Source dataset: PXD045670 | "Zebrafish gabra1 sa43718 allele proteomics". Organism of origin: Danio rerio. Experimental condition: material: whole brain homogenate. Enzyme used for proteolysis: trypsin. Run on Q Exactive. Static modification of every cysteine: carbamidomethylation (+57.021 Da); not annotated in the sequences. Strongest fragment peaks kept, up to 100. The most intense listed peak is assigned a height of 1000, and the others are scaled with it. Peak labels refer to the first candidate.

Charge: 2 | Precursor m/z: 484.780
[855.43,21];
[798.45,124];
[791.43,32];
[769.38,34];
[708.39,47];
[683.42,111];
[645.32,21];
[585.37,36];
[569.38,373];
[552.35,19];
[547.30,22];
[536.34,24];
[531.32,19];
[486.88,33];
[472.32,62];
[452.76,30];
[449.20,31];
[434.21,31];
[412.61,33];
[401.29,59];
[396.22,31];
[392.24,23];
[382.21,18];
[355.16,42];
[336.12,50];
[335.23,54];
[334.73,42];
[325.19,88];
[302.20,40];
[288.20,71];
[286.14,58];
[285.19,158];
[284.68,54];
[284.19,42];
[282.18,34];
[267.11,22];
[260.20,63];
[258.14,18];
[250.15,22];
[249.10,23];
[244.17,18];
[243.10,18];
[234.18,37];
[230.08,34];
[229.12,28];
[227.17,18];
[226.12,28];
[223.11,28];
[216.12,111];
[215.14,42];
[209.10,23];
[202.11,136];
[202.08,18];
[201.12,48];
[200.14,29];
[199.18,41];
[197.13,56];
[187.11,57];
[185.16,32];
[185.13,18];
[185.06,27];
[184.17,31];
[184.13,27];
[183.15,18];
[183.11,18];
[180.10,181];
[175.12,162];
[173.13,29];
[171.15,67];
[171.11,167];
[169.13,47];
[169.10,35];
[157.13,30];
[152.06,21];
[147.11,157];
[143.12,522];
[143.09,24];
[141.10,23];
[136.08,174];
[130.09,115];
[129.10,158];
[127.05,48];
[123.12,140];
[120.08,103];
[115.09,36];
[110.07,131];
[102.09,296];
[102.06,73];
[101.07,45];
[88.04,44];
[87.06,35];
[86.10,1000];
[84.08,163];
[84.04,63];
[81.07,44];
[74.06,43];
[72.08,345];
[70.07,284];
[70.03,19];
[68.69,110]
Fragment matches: 70.07 imm. P; 72.08 imm. V; 86.10 imm. L/I; 88.04 imm. D; 143.12 a2; 171.11 b2; 175.12 y1; 226.12 int PGA; 258.14 a3; 286.14 b3; 288.20 y2; 683.42 y7; 798.45 y8
Top hit: AVDPGAAVLR
Match confidence: fairly confident, 85%
Modifications: none
Molecular formula: C42H73N13O13
Monoisotopic mass: 967.5451 Da
Share of listed intensity explained: 37%
Bond coverage: 4 of 9
Protein: Phospholipid-transporting ATPase (atp8a2, A0AB32TK55)
Residues: 1147-1156
Organism: Danio rerio
Observed mass: 967.545 Da